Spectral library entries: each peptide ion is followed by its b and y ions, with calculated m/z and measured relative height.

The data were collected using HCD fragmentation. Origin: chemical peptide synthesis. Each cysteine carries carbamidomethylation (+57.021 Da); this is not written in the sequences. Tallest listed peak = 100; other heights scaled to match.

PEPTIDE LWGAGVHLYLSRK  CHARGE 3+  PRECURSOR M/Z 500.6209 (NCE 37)
147.113 21 y(1)
300.171 17 b(2)
303.214 4 y(2)
390.242 16 y(6)^2
390.246 16 y(3)
458.772 59 y(7)^2
503.330 25 y(4)
508.306 14 y(8)^2
572.335 10 y(10)^2
584.319 3 b(6)
599.324 26 b(11)^2
600.846 74 y(11)^2
666.393 100 y(5)
693.886 22 y(12)^2
779.477 78 y(6)
916.536 62 y(7)
1015.605 6 y(8)
1072.626 11 y(9)
1143.663 3 y(10)
1200.685 6 y(11)

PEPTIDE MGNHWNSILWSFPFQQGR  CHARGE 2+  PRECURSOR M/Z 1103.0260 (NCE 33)
175.119 25 y(1)
232.140 11 y(2)
360.199 11 y(3)
440.171 52 b(4)
626.250 44 b(5)
732.379 100 y(6)
733.383 9 y(12)^2
740.293 38 b(6)
879.447 43 y(7)
940.409 31 b(8)
966.479 81 y(8)
1053.493 28 b(9)
1152.558 93 y(9)
1265.643 77 y(10)
1465.759 27 y(12)
1579.802 31 y(13)

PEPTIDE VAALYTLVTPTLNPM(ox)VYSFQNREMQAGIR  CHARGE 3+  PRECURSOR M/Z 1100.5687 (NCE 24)
175.119 6 y(1)
242.150 14 b(3)
355.234 13 b(4)
518.297 9 b(5)
619.345 8 b(6)
732.429 21 b(7)
831.497 15 b(8)
932.545 9 b(9)
1028.988 5 y(17)^2
1136.054 5 y(19)^2
1184.580 83 y(20)^2
1235.104 100 y(21)^2
1284.639 54 y(22)^2
1341.181 14 y(23)^2
1473.236 11 y(25)^2

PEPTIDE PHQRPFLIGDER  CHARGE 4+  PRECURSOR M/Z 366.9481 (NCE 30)
175.119 23 y(1)
210.098 2 y(3)^2
235.119 22 b(2)
238.609 1 y(4)^2
260.143 6 b(4)^2
304.162 100 y(2)
308.669 7 b(5)^2
363.178 1 b(3)
368.205 41 y(9)^3
382.204 74 b(6)^2
419.188 12 y(3)
438.746 42 b(7)^2
476.210 60 y(4)
495.288 1 b(8)^2
519.279 6 b(4)
589.294 4 y(5)
684.363 1 y(11)^2
763.400 17 b(6)
876.484 3 b(7)

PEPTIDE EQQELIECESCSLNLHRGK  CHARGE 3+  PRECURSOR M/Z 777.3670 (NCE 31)
147.113 37 y(1)
204.134 14 y(2)
258.108 100 b(2)
360.235 38 y(3)
386.167 16 b(3)
497.294 41 y(4)
586.304 13 y(10)^2
610.378 14 y(5)
650.825 17 y(11)^2
724.421 33 y(6)
730.840 42 y(12)^2
795.362 91 y(13)^2
851.904 76 y(14)^2
908.446 55 y(15)^2
924.537 22 y(8)
972.967 31 y(16)^2
1036.996 20 y(17)^2
1171.600 25 y(10)
1300.643 20 y(11)
1589.716 20 y(13)

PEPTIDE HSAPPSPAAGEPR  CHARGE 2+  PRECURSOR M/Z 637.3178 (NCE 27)
175.119 1 y(1)
225.098 46 b(2)
272.172 20 y(2)
296.135 44 b(3)
393.188 1 b(4)
441.227 1 y(9)^2
458.236 1 y(4)
489.754 60 y(10)^2
525.272 6 y(11)^2
568.788 1 y(12)^2
577.273 2 b(6)
697.363 7 y(7)
784.395 2 y(8)
873.421 1 b(10)
881.448 12 y(9)
978.500 100 y(10)
1002.464 10 b(11)
1049.537 42 y(11)
1136.569 18 y(12)

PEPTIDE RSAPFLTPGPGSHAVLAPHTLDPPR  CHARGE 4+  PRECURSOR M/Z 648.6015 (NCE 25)
175.119 3 y(1)
206.619 1 b(4)^2
244.140 1 b(2)
280.153 1 b(5)^2
315.178 1 b(3)
336.695 7 b(6)^2
349.695 1 y(6)^2
369.224 100 y(3)
387.219 19 b(7)^2
412.230 1 b(4)
464.256 1 b(9)^2
466.751 6 y(8)^2
475.265 1 y(13)^3
484.251 4 y(4)
502.270 2 y(9)^2
504.276 1 y(14)^3
512.782 1 b(10)^2
555.634 11 y(16)^3
558.812 1 y(10)^2
559.299 14 b(5)
574.641 2 y(17)^3
597.336 5 y(5)
606.992 84 y(18)^3
608.346 3 y(11)^2
632.008 11 b(19)^3
640.674 10 y(19)^3
643.864 3 y(12)^2
653.339 4 b(13)^2
665.690 9 b(20)^3
672.383 22 b(6)
688.857 4 b(14)^2
698.383 8 y(6)
703.385 1 b(21)^3
712.394 2 y(13)^2
727.392 1 y(21)^3
738.391 3 b(15)^2
741.727 59 b(22)^3
755.910 1 y(14)^2
773.430 31 b(7)
784.421 1 y(15)^2
794.933 2 b(16)^2
830.452 5 b(17)^2
832.947 6 y(16)^2
861.458 4 y(17)^2
909.984 23 y(18)^2
927.505 2 b(9)
932.495 2 y(8)
947.508 1 b(19)^2
960.508 2 y(19)^2
1003.532 1 y(9)
1116.616 1 y(10)
1168.611 1 b(12)

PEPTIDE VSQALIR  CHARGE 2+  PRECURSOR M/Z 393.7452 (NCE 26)
175.119 18 y(1)
187.108 21 b(2)
288.203 10 y(2)
300.695 4 y(5)^2
315.166 2 b(3)
344.211 8 y(6)^2
386.203 2 b(4)
401.287 22 y(3)
472.324 66 y(4)
600.383 73 y(5)
687.415 100 y(6)

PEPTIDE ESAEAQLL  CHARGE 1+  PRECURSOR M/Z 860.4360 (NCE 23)
132.102 2 y(1)
245.186 1 y(2)
288.119 2 b(3)
373.245 20 y(3)
417.162 8 b(4)
444.282 9 y(4)
488.199 15 b(5)
573.324 4 y(5)
616.257 62 b(6)
644.361 5 y(6)
729.341 100 b(7)
731.393 1 y(7)

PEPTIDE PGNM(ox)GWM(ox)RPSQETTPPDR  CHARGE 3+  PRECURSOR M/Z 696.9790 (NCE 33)
155.081 66 b(2)
175.119 100 y(1)
242.629 18 y(4)^2
269.124 72 b(3)
387.199 13 y(3)
416.160 22 b(4)
473.181 5 b(5)
481.702 10 b(8)^2
484.251 84 y(4)
564.270 12 y(10)^2
585.299 29 y(5)
642.321 42 y(11)^2
686.347 36 y(6)
715.838 23 y(12)^2
808.878 11 y(13)^2
815.389 22 y(7)
837.389 51 y(14)^2
910.906 14 y(15)^2
943.448 10 y(8)
967.928 10 y(16)^2
996.439 25 y(17)^2
1127.533 26 y(10)

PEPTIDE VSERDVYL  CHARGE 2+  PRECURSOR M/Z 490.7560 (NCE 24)
132.102 50 y(1)
187.108 7 b(2)
294.143 1 b(5)^2
295.165 44 y(2)
343.677 8 b(6)^2
425.209 12 b(7)^2
441.222 1 y(7)^2
472.251 2 b(4)
587.278 10 b(5)
665.362 3 y(5)
686.347 100 b(6)
794.404 17 y(6)
849.410 94 b(7)
881.436 32 y(7)

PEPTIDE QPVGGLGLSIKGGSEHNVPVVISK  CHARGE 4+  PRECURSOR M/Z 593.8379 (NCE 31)
147.113 9 y(1)
226.119 3 b(2)
234.145 21 y(2)
321.713 4 y(6)^2
325.187 1 b(3)
347.229 8 y(3)
446.297 4 y(4)
484.272 2 y(14)^3
496.798 8 y(9)^2
545.366 1 y(5)
550.977 6 y(16)^3
588.672 3 y(17)^3
607.679 28 y(18)^3
609.336 2 b(7)
633.346 3 y(12)^2
642.419 59 y(6)
645.374 11 y(19)^3
661.857 13 y(13)^2
664.381 25 y(20)^3
683.388 100 y(21)^3
716.411 27 y(22)^3
725.904 11 y(14)^2
741.487 9 y(7)
759.407 2 b(16)^2
782.446 4 y(15)^2
825.962 13 y(16)^2
855.530 9 y(8)
911.015 6 y(18)^2

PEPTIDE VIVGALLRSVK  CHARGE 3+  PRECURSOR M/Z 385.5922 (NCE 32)
147.113 23 y(1)
213.160 34 b(2)
246.181 2 y(2)
301.703 1 y(5)^2
312.228 1 b(3)
333.213 4 y(3)
358.245 13 y(6)^2
369.250 1 b(4)
393.763 17 y(7)^2
422.274 52 y(8)^2
471.808 41 y(9)^2
489.314 13 y(4)
528.350 3 y(10)^2
602.398 40 y(5)
715.482 37 y(6)
786.520 21 y(7)
843.541 100 y(8)
909.588 1 b(9)
942.609 6 y(9)